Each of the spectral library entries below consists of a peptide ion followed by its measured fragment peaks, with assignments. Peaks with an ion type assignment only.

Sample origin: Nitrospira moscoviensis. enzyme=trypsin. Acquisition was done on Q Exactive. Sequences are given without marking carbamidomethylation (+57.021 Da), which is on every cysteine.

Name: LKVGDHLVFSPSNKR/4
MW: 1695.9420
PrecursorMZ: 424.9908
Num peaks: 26
120.080 81 Imm-F
129.102 100 int VG-CO
157.096 4 int VG
175.118 32 y1
219.148 17 int VF-CO
242.185 5 b2
247.144 4 int VF
251.149 7 int HL
253.092 10 int DH
301.173 24 y5²⁺
303.211 6 y2
310.113 7 int GDH
325.683 8 b6²⁺
344.690 11 y6²⁺
400.226 6 y3-NH3
417.257 8 y3
423.197 8 int GDHL
485.928 4 y13³⁺
504.288 24 y4
584.317 6 y5-NH3
601.339 48 y5
650.363 11 b6
688.370 24 y6
835.435 20 y7
916.506 6 y8-H2O
934.507 10 y8
Estimated probability: 99%